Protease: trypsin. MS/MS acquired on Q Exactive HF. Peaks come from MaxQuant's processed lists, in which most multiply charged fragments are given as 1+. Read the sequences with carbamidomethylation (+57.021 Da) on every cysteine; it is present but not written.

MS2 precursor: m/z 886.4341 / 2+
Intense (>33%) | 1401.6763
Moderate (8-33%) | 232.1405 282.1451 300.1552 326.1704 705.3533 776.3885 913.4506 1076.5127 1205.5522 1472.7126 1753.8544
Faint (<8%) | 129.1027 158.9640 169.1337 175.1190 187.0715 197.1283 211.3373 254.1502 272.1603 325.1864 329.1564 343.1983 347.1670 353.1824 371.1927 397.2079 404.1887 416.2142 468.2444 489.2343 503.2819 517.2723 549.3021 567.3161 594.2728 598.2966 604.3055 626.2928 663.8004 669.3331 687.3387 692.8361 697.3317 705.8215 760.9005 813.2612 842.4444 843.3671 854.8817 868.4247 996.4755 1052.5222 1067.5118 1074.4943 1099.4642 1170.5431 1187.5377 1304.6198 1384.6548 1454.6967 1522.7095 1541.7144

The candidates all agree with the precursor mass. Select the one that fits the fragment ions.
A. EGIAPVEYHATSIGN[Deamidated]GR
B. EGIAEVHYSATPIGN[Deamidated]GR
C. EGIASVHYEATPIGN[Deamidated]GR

Answer: A
Per candidate, the matched b and y ions number 21 for A, 10 for B and 10 for C.

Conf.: very high
Explained peaks:
169.1337 → int PV-CO
175.1190 → y1
187.0715 → b2
197.1283 → int PV
232.1405 → y2
272.1603 → a3
282.1451 → b3-H2O
300.1552 → b3
326.1704 → int PVE
329.1564 → y3-H2O
343.1983 → a4
347.1670 → y3
353.1824 → b4-H2O
371.1927 → b4
397.2079 → int APVE
404.1887 → y4
468.2444 → b5
489.2343 → int PVEY
517.2723 → y5
549.3021 → b6-H2O
567.3161 → b6
594.2728 → y11-H2O^2+
604.3055 → y6
626.2928 → int PVEYH
687.3387 → y7-H2O
697.3317 → int PVEYHA
705.3533 → y7
776.3885 → y8
913.4506 → y9
996.4755 → b9
1067.5118 → b10
1076.5127 → y10
1187.5377 → y11-H2O
1205.5522 → y11
1304.6198 → y12
1384.6548 → y13-NH3
1401.6763 → y13
1454.6967 → y14-H2O
1472.7126 → y14
1522.7095 → b15-H2O